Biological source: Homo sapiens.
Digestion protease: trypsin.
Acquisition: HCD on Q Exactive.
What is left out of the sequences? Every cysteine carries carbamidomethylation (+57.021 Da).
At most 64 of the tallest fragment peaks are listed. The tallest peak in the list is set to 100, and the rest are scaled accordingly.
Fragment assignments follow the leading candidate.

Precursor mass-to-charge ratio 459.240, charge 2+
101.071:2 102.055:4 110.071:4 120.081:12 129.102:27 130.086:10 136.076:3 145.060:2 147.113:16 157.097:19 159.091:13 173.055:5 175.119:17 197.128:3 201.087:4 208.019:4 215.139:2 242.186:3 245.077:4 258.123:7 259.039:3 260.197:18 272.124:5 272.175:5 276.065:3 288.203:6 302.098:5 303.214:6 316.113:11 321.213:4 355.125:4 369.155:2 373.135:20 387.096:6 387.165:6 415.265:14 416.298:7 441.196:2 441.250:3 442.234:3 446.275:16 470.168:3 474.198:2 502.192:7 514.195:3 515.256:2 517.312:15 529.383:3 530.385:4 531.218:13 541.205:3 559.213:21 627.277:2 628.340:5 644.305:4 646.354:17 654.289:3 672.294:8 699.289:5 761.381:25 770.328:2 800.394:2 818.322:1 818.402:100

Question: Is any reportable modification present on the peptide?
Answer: Nope.

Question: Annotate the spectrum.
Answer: {"147.113": "y1", "260.197": "y2", "446.275": "y3", "517.312": "y4", "646.354": "y5", "761.381": "y6", "818.402": "y7", "157.097": "b2", "272.124": "b3", "130.086": "y1-NH3", "242.186": "y2-H2O", "628.340": "y5-H2O", "800.394": "y7-H2O", "129.102": "a2", "145.060": "internal GD-CO", "173.055": "internal GD", "201.087": "internal EA", "245.077": "internal DE", "258.123": "internal AW", "302.098": "internal GDE", "316.113": "internal DEA", "369.155": "internal EAW-H2O", "373.135": "internal GDEA", "387.165": "internal EAW", "502.192": "internal DEAW", "102.055": "imm(E)", "159.091": "imm(W)"}

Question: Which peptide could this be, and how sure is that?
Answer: VGDEAWIK (prob. 0.99)

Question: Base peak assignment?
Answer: You are looking at y7 at m/z 818.402, which corresponds to the last 7 residues (GDEAWIK), charge 1+.